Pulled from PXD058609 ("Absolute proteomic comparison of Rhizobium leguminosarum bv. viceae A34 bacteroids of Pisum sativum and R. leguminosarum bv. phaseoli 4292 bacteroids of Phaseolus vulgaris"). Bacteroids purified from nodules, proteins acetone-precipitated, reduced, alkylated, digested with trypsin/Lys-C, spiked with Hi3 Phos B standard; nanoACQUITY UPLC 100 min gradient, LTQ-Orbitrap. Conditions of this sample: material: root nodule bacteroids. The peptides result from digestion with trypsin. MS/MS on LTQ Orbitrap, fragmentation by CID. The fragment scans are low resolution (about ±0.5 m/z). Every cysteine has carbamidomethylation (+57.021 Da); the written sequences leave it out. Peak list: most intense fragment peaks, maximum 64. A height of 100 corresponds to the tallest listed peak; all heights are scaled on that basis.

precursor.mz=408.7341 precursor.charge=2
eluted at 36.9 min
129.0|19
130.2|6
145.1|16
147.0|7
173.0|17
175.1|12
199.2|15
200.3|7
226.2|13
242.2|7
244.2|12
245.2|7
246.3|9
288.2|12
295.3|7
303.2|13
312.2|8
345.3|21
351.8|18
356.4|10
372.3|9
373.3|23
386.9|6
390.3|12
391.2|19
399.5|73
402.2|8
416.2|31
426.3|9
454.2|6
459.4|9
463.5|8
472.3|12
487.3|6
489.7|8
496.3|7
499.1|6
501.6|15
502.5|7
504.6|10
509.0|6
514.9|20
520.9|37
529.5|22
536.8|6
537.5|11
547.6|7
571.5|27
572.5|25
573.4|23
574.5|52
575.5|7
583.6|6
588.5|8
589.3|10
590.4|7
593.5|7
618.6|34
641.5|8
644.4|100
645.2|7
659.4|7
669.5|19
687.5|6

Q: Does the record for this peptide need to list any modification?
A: No, none to report.

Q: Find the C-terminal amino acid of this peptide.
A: R (arginine).

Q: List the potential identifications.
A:
  TADIAVAR (prob. 0.98)

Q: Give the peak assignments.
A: 644.4: y6 | 399.5: p-H2O²⁺ | 416.2: y4 | 571.5: b6 | 529.5: y5 | 345.3: y3 | 173.0: b2 | 145.1: a2 | 288.2: b3 | 175.1: y1 | 472.3: b5 | 246.3: y2 | 454.2: b5-H2O

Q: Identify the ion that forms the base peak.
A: For m/z 644.4, the assignment is y6: the last 6 residues (DIAVAR), charge 1+.